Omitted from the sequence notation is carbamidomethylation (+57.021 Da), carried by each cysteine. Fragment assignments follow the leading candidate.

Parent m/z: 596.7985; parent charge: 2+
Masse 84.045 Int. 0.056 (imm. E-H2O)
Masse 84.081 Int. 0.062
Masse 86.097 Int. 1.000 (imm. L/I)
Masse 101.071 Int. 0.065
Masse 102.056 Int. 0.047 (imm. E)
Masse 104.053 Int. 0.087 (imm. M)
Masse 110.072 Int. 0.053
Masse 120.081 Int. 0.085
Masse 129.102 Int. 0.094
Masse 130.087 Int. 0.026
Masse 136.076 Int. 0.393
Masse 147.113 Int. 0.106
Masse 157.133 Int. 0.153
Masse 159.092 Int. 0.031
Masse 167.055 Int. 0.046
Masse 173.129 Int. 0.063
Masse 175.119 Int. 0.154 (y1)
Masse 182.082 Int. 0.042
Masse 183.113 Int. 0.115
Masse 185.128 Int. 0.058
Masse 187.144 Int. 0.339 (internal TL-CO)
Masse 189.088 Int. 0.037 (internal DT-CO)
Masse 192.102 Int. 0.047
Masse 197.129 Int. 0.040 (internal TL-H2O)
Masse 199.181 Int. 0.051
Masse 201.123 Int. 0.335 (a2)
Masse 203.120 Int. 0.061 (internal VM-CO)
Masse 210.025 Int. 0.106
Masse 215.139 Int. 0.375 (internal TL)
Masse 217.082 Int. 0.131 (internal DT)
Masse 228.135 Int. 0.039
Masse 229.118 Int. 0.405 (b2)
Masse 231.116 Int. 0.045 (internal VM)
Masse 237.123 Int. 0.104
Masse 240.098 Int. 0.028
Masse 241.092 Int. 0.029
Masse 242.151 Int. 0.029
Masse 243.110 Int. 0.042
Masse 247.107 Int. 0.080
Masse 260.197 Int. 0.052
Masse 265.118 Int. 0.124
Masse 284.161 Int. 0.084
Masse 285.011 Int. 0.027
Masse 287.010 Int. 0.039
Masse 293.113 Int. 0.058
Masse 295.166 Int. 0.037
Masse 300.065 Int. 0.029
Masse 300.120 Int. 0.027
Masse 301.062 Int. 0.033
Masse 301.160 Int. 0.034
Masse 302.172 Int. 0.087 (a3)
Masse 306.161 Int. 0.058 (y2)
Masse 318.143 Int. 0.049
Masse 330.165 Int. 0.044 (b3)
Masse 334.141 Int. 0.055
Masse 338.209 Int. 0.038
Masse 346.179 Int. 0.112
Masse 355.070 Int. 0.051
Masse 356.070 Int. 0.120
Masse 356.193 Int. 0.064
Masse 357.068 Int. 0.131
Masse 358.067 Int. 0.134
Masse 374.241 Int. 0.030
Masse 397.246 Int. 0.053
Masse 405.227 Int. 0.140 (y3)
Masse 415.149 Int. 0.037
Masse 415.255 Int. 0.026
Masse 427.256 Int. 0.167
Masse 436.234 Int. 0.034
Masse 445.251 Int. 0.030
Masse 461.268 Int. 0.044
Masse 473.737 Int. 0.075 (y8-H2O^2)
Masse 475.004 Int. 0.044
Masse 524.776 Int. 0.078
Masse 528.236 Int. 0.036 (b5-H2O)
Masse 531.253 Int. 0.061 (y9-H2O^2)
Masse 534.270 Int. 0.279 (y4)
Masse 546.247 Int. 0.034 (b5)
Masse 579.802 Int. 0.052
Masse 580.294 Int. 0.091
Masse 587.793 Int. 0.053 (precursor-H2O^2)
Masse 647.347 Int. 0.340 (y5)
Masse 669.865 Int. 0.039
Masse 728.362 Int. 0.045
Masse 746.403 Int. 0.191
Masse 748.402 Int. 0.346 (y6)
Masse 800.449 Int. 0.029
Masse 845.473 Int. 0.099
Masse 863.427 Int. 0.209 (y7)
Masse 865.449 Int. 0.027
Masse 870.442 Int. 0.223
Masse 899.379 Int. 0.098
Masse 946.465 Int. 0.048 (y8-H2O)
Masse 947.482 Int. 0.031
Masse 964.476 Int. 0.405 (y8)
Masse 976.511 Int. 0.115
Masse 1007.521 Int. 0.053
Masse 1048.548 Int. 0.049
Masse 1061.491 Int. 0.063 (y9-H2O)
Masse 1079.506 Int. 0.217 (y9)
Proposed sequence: LDTDTLEVMR
How sure: 0.99
Also possible: n/a
Precursor error: +1.6 ppm; Explained intensity: 53%; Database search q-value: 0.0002; Taxon: Homo sapiens; Neutral mass: 1191.582 Da; Stretches of unproven order: none

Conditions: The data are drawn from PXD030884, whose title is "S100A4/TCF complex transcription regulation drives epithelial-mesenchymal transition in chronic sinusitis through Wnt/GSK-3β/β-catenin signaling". Sample source (organism): Homo sapiens. Sample conditions: material: nasal mucosa tissue; clinical group: chronic rhinosinusitis. The proteins had been digested by trypsin. Spectra were acquired by HCD fragmentation; the instrument was Q Exactive HF.